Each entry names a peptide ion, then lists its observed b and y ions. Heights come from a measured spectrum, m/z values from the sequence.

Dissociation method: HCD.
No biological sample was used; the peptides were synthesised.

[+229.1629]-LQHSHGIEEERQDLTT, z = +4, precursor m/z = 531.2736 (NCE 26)
634.66	100 <b14+++>
668.34	96 <b15+++>
596.97	86 <b13+++>
120.07	38 <y1>
221.11	11 <y2>
630.83	7 <b9++>
416.73	5 <b5++>
445.25	4 <b6++>
348.21	3 <b4++>
566.31	3 <b8++>
608.37	3 <b3>
695.40	3 <b4>
951.49	3 <b14++>
515.94	2 <b11+++>
894.94	2 <b13++>
304.69	1 <b3++>
471.31	1 <b2>
558.62	1 <b12+++>

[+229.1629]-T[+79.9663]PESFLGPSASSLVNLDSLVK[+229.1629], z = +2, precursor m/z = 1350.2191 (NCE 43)
376.28	100 <y1>
675.46	64 <y4>
411.18	54 <b1>
475.34	44 <y2>
1017.61	19 <y7>
588.43	17 <y3>
790.49	17 <y5>
858.49	8 <y15++>
903.57	8 <y6>
984.46	8 <b6>
1116.68	8 <y8>
637.28	7 <b3>
1041.49	7 <b7>
1316.80	3 <y10>
1403.83	3 <y11>
1715.97	3 <y15>
1229.77	2 <y9>

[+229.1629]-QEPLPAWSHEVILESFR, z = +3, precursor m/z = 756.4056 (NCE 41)
487.27	100 <b2>
697.41	85 <b4>
358.23	38 <b1>
865.50	36 <b6>
584.32	34 <b3>
863.50	32 <y7>
992.54	30 <y8>
175.12	26 <y1>
409.22	25 <y3>
764.43	23 <y6>
651.35	16 <y5>
120.08	10 <immonium F>
1129.60	10 <y9>
1216.63	10 <y10>
538.26	8 <y4>
702.86	7 <b10++>
1138.61	7 <b8>
322.19	6 <y2>
1051.58	6 <b7>
794.46	5 <b5>
565.30	4 <y9++>
752.39	3 <b11++>
1402.71	3 <y11>
638.34	2 <b9++>
1570.80	2 <y13>
1473.75	1 <y12>

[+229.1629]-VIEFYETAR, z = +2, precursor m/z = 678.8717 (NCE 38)
175.12	100 <y1>
329.24	92 <b1>
718.43	79 <b4>
571.37	74 <b3>
1028.50	55 <y8>
347.20	51 <y3>
786.38	36 <y6>
881.50	36 <b5>
442.32	35 <b2>
1010.54	31 <b6>
915.42	23 <y7>
246.16	14 <y2>
476.25	10 <y4>
639.31	10 <y5>
1111.59	8 <b7>

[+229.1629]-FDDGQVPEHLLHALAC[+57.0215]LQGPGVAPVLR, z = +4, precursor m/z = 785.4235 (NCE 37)
865.53	100 <y9>
808.50	74 <y8>
792.37	58 <b5>
555.36	51 <y5>
844.93	49 <b13++>
740.89	48 <b11++>
484.32	41 <y4>
563.62	41 <b13+++>
891.44	41 <b6>
539.95	35 <b12+++>
711.45	34 <y7>
936.99	34 <b15++>
684.34	32 <b10++>
901.48	31 <b14++>
627.80	29 <b9++>
809.41	29 <b12++>
993.58	27 <y10>
607.29	24 <b3>
404.76	21 <y8++>
625.00	21 <b15+++>
654.43	16 <y6>
175.12	14 <y1>
601.32	14 <b14+++>
1017.01	13 <b16++>
492.27	11 <b2>
678.34	9 <b16+++>
1117.54	9 <b8>
664.31	8 <b4>
1106.67	6 <y11>
1073.55	5 <b17++>
1137.58	5 <b18++>
1254.60	5 <b9>
1480.76	5 <b11>
1266.70	4 <y12>
1367.68	4 <b10>
242.67	3 <y4++>
377.24	3 <b1>
1166.09	3 <b19++>
288.20	2 <y2>
387.27	2 <y3>
433.27	2 <y9++>
758.72	2 <b18+++>
777.73	2 <b19+++>
1124.62	2 <y21++>
1337.74	2 <y13>
591.34	1 <y17+++>
716.04	1 <b17+++>
1482.78	1 <b26++>
1521.86	1 <y15>

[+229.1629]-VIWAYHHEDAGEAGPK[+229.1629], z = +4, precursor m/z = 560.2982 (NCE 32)
237.17	100 <y2++>
819.40	91 <b12++>
473.33	88 <y2>
376.28	61 <y1>
754.88	60 <b11++>
530.35	47 <y3>
690.85	36 <b9++>
726.37	32 <b10++>
265.68	24 <y3++>
546.60	20 <b12+++>
503.59	18 <b11+++>
633.34	18 <b8++>
883.43	18 <b14++>
854.92	16 <b13++>
805.89	14 <y13++>
568.81	13 <b7++>
601.39	13 <y4>
999.56	12 <b6>
862.50	11 <b5>
460.90	10 <b9+++>
537.60	9 <y13+++>
699.44	8 <b4>
442.32	7 <b2>
570.28	7 <b13+++>
329.24	6 <b1>
484.58	5 <b10+++>
500.28	4 <b6++>
628.40	4 <b3>
301.20	3 <y4++>
589.29	2 <b14+++>
637.32	1 <y15+++>
1136.62	1 <b7>